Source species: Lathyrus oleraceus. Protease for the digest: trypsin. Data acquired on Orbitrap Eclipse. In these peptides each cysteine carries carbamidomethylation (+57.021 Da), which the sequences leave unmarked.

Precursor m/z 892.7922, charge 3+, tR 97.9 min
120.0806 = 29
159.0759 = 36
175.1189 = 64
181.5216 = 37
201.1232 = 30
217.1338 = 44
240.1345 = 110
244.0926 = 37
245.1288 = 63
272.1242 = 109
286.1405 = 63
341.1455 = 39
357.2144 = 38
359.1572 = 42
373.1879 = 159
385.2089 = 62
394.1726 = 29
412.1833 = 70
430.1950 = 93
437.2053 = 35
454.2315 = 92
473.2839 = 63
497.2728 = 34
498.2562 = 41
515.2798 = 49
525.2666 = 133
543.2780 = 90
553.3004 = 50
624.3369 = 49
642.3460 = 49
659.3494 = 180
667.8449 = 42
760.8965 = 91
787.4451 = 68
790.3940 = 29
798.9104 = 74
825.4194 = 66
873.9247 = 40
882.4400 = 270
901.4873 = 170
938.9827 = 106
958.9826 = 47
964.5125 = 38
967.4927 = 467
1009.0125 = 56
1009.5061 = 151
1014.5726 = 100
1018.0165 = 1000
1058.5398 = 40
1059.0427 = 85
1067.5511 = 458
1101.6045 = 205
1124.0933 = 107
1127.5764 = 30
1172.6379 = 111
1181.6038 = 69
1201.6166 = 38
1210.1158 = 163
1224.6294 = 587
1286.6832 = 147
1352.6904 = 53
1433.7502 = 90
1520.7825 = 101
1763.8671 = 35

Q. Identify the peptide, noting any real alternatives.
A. ASVGDLVTGINESFNASINKGENALR
Probability correct: 0.99

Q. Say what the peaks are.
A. 120.0806 is immonium F, 159.0759 is b2, 175.1189 is y1, 201.1232 is internal VT, 240.1345 is b3-18, 244.0926 is internal NE, 272.1242 is internal VGD, 286.1405 is internal GDL, 359.1572 is internal SVGD, 385.2089 is internal VGDL, 412.1833 is b5-18, 430.1950 is b5, 473.2839 is y4, 515.2798 is a6, 525.2666 is b6-18, 543.2780 is b6, 624.3369 is b7-18, 642.3460 is b7, 659.3494 is y6, 760.8965 is y14(2+), 787.4451 is y7, 825.4194 is y15(2+), 873.9247 is y16-17(2+), 882.4400 is y16(2+), 901.4873 is y8, 938.9827 is y17(2+), 958.9826 is y18-17(2+), 967.4927 is y18(2+), 1009.0125 is y19-18(2+), 1009.5061 is b20(2+), 1014.5726 is y9, 1018.0165 is y19(2+), 1058.5398 is y20-18(2+), 1059.0427 is y20-17(2+), 1067.5511 is y20(2+), 1101.6045 is y10, 1124.0933 is y21(2+), 1172.6379 is y11, 1181.6038 is y22(2+), 1210.1158 is y23(2+), 1286.6832 is y12, 1433.7502 is y13, 1520.7825 is y14, 1763.8671 is y16

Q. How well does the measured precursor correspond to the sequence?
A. The deviation from the calculated m/z of 892.7911 is +1.2 ppm.

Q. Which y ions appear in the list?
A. y1, y4, y6, y7, y8, y9, y10, y11, y12, y13, y14, y15, y16, y17, y18, y19, y20, y21, y22 and y23.

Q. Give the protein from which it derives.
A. Rhodanese domain-containing protein (KIW84_052980, A0A9D4WRC5, Pisum sativum), residues 142 to 167.